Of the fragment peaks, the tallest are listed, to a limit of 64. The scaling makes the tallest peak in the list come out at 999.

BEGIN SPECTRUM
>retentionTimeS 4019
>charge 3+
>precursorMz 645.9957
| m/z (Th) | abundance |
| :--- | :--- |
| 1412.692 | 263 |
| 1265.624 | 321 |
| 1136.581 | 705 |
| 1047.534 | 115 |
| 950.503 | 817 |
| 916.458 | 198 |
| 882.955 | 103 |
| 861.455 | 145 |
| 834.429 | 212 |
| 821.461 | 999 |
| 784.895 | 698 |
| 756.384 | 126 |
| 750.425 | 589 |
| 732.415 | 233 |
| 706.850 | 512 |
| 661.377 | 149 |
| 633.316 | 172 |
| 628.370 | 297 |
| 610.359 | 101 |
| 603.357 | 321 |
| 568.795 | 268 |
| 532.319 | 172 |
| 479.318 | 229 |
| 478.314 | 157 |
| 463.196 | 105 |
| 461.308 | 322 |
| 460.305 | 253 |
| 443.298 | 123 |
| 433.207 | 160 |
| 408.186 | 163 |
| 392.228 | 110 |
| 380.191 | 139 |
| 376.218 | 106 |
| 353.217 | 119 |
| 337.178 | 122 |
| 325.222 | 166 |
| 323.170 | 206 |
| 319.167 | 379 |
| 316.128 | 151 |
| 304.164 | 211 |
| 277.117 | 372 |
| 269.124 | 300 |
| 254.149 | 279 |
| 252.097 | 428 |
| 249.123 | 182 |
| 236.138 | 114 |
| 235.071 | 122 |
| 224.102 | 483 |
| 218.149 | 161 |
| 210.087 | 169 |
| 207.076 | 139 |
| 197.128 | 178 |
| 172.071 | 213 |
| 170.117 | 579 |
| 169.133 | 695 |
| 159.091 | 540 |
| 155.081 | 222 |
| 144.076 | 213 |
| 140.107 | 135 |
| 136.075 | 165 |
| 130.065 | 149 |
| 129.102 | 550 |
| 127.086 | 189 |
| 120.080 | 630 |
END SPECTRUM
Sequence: NGPVGVFEWEAFARGTKA
Reliability: 99%
Close rivals: -
Chemical formula: C89H130N24O25
Calculated monoisotopic mass: 1934.9639 Da
Backbone bonds with an ion: 14 of 17
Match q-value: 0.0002
Precursor neutral mass: 1934.965 Da
Matched peaks: imm(F) 120.080; internal GP-28 127.086; a2 144.076; internal GP 155.081; imm(W) 159.091; internal PV-28 169.133; b2 172.071; internal PV 197.128; y2 218.149; internal FE-28 249.123; b3-17 252.097; internal GPV 254.149; b3 269.124; internal FE 277.117; internal GVF 304.164; internal EW 316.128; internal PVGV 353.217; y4 376.218; b5-17 408.186; internal GVFE 433.207; internal FEW 463.196; y5 532.319; y10^2+ 568.795; y6 603.357; y11^2+ 633.316; y12^2+ 706.850; y7-18 732.415; y7 750.425; y13^2+ 756.384; y14^2+ 784.895; y8 821.461; y15^2+ 834.429; y16^2+ 882.955; y9 950.503; y10 1136.581; y11 1265.624; y12 1412.692

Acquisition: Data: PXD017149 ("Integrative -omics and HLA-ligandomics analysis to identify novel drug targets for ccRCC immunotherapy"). Sample species: Homo sapiens. Experimental condition: material: tumor tissue; clinical group: clear cell renal cell carcinoma; extract: HLA class II peptides (Tü39 and L243 immunoprecipitation). There was no protease digestion in this experiment. The instrument in this experiment was LTQ Orbitrap; ions were fragmented by HCD.